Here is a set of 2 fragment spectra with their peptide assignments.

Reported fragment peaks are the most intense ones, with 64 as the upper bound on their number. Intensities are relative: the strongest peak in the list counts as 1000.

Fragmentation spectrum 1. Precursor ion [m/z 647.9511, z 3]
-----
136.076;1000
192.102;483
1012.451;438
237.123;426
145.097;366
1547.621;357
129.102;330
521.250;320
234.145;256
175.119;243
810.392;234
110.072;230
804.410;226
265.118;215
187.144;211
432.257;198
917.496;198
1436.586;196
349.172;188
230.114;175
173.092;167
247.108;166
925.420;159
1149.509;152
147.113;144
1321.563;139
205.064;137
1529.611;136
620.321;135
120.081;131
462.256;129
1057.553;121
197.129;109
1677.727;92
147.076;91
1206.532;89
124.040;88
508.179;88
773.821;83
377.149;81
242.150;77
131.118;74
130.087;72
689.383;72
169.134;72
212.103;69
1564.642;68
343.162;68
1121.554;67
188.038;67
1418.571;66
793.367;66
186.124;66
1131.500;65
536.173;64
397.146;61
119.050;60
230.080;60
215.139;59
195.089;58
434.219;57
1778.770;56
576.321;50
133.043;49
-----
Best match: YTIQDDGHSDW[+3.9949]VSC[+57.0215]VR
Estimated probability: 90%
Modified residues: oxidation to kynurenine on W11 and carbamidomethylation on C14 | Matched intensity: 55% | Bond coverage: 14 of 15 | Protein match: Small ribosomal subunit protein RACK1 (LOC118272196, A0A2H1WAA4) | Protein's organism: Spodoptera frugiperda
Explained peaks:
- 110.072: imm(H)
- 133.043: imm(C(cam))
- 136.076: imm(Y)
- 175.119: y1
- 187.144: int. TI-CO
- 195.089: int. GH
- 197.129: int. TI-H2O
- 215.139: int. TI
- 237.123: a2
- 242.150: int. IQ
- 247.108: b2-H2O
- 265.118: b2
- 397.146: int. DGHS
- 434.219: y3
- 521.250: y4
- 620.321: y5
- 773.821: y13-H2O^2
- 793.367: y6-NH3
- 810.392: y6
- 925.420: y7
- 1012.451: y8
- 1131.500: y9-H2O
- 1149.509: y9
- 1206.532: y10
- 1321.563: y11
- 1418.571: y12-H2O
- 1436.586: y12
- 1547.621: y13-NH3
- 1564.642: y13
- 1677.727: y14
- 1778.770: y15

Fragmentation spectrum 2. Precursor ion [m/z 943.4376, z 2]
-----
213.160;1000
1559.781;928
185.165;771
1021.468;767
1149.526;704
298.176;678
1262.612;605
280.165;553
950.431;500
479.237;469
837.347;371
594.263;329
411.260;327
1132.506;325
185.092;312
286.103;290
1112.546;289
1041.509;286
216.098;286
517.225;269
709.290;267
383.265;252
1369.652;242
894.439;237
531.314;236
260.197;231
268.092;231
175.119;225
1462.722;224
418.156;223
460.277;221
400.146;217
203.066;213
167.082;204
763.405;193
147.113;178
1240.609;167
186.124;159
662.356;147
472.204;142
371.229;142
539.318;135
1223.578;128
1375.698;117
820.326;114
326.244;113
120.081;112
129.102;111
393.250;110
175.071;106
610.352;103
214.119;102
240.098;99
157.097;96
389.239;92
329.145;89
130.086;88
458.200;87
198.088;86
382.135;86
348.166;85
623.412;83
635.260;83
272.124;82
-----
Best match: N[+0.9840]STNVEQAFMTMAAEIK
Estimated probability: 95%
Modified residues: deamidation on N1 | Matched intensity: 27% | Bond coverage: 14 of 16
Explained peaks:
- 120.081: imm(F)
- 129.102: y1-H2O
- 130.086: y1-NH3
- 147.113: y1
- 175.071: a2
- 203.066: b2
- 260.197: y2
- 272.124: int. AAE
- 286.103: b3-H2O
- 329.145: int. EQA
- 371.229: y3-H2O
- 389.239: y3
- 400.146: b4-H2O
- 418.156: b4
- 460.277: y4
- 517.225: b5
- 531.314: y5
- 662.356: y6
- 763.405: y7
- 894.439: y8
- 1041.509: y9
- 1112.546: y10
- 1223.578: y11-NH3
- 1240.609: y11
- 1369.652: y12

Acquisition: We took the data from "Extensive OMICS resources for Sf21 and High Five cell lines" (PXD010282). Species listed for the study: Spodoptera frugiperda and Trichoplusia ni. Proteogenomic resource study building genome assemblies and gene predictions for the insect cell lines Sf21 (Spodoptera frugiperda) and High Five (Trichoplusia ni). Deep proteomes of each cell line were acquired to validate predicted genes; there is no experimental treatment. Protein digestion was performed with trypsin. Multiply charged fragments may be listed at their singly charged m/z, since the data were charge-deconvoluted.